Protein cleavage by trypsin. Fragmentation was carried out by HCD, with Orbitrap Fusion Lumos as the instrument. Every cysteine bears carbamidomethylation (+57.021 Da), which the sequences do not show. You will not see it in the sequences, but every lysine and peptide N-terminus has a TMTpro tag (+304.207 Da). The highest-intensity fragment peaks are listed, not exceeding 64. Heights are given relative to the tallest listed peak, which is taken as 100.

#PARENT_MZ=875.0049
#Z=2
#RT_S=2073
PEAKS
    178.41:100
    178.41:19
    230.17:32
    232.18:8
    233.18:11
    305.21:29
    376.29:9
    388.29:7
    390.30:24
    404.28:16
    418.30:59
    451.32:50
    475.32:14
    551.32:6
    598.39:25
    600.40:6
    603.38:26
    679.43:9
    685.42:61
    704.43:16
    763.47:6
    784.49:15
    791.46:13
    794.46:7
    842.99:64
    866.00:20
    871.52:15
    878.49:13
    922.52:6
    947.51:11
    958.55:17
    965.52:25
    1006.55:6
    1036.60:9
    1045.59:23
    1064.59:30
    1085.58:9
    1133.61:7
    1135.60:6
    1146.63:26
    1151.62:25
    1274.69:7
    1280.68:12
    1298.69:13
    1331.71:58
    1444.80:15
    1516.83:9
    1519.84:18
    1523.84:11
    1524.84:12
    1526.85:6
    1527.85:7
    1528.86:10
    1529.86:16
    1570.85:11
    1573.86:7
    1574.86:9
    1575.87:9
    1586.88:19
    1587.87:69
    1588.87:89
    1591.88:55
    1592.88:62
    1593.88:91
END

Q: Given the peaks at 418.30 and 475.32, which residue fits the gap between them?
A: They sit 57.02 apart, and that matches glycine (G) (residue mass 57.02).

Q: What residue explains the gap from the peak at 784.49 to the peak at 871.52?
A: The gap comes to 87.03. The residue that fits is serine (S), residue mass 87.03.

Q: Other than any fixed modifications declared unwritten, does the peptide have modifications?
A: None to report.

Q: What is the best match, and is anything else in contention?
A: IGQTSSSVSFK (0.99)

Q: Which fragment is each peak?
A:
y3 685.42
b1 418.30
y10 1331.71
y1 451.32
b8 1064.59
intact tag 305.21
b3 603.38
y8 1146.63
b7 965.52
y2 598.39
b9 1151.62
a1 390.30
y7 1045.59
parent-H2O++ 866.00
y6 958.55
b4 704.43
y5 871.52
y4 784.49
b2 475.32
b10 1298.69
b5 791.46
b6 878.49
b10-H2O 1280.68
b7-H2O 947.51
a8 1036.60
b9-H2O 1133.61
y9 1274.69
a5 763.47

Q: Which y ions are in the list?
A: y1, y2, y3, y4, y5, y6, y7, y8, y9 and y10.

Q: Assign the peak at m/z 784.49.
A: mz=784.49; ion=y4; description=the last 4 residues (VSFK), charge 1+

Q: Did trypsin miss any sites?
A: Count: 0.

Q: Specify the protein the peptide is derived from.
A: Integrin alpha-2 (ITGA2, P17301), residues 1028 to 1038.